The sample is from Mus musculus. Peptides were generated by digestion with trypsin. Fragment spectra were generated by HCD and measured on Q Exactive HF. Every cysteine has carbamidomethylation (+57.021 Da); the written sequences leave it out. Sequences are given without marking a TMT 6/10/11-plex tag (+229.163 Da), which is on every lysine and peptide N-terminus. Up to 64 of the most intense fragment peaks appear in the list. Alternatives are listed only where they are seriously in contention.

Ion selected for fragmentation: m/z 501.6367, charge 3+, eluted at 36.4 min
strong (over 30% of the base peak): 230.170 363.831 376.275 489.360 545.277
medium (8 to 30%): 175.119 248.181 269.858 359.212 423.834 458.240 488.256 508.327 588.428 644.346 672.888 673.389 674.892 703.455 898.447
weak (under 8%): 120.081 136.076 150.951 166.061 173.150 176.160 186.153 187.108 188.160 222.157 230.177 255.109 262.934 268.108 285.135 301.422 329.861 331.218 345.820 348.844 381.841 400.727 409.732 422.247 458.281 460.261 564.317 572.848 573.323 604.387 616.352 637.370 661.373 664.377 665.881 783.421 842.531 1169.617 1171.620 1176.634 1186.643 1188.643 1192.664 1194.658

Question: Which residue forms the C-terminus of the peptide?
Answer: Lysine, i.e. K.

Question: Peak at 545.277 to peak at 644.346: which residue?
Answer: The distance between the peaks is 99.069, which fits the residue mass of valine (V), 99.068.

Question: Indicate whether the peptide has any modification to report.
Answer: No, none to report.

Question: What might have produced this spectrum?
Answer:
1. EEGVRDVLK | secure, 99%

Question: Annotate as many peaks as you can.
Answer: 376.275 y1+ | 489.360 y2+ | 588.428 y3+ | 703.455 y4+ | 508.327 y7++ | 572.848 y8++ | 359.212 b1+ | 488.256 b2+ | 545.277 b3+ | 644.346 b4+ | 400.727 b5++ | 458.240 b6++ | 564.317 b8++ | 842.531 y5-NH3+ | 783.421 b5-NH3+ | 898.447 b6-NH3+ | 331.218 a1+ | 460.261 a2+ | 616.352 a4+ | 230.170 tag ion

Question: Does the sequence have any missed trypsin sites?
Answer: 1 left uncut: after R5.